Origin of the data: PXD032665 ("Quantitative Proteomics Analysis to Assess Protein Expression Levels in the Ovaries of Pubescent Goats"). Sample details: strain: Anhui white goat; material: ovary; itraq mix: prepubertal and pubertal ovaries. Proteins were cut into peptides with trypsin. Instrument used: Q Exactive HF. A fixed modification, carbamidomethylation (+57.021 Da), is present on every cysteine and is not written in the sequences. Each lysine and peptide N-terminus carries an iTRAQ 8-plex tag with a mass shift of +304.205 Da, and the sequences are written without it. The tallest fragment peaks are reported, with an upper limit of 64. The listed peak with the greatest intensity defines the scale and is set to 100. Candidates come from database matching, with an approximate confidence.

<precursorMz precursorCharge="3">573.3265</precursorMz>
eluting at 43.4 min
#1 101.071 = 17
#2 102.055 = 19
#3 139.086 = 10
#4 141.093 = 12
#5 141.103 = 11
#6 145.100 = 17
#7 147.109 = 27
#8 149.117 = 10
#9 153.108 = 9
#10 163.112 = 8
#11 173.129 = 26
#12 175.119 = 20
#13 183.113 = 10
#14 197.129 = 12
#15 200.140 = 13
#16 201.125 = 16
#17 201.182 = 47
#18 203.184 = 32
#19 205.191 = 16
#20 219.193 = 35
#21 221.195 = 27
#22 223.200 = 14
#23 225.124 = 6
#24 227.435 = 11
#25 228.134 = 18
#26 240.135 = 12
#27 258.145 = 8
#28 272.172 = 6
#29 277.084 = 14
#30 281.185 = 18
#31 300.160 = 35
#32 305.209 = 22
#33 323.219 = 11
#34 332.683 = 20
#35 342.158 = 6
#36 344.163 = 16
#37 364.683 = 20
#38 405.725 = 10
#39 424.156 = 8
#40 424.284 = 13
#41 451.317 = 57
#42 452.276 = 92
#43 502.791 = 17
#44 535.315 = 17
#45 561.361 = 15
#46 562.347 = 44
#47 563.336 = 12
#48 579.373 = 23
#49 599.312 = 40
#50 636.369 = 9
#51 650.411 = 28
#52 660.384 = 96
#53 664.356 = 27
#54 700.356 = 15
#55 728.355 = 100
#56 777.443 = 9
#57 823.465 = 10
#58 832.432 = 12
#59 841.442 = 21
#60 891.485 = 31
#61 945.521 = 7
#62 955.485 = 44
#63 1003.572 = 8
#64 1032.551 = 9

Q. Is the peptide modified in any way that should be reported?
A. Yes. Modification(s): oxidation on M2.

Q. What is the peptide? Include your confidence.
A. FM(+15.99)ELNLAQK
Probability correct: 99%
Other contenders: nothing close

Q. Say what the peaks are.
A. 101.071 [imm. Q]; 102.055 [imm. E]; 305.209 [cleaved tag]; 424.284 [a1]; 451.317 [y1]; 452.276 [b1]; 535.315 [b2-CH4SO]; 561.361 [y2-H2O]; 562.347 [y2-NH3]; 579.373 [y2]; 599.312 [b2]; 650.411 [y3]; 664.356 [b3-CH4SO]; 700.356 [a3]; 728.355 [b3]; 777.443 [b4-CH4SO]; 841.442 [b4]; 891.485 [b5-CH4SO]; 955.485 [b5]

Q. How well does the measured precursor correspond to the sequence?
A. Since the calculated m/z is 573.3304, the error works out to -6.8 ppm.

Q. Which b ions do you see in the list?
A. b1, b2, b3, b4 and b5.

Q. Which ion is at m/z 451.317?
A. m/z 451.317 is labelled y1, which refers to the last residue (K), charge 1+.

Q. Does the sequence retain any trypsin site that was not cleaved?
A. Count: 0.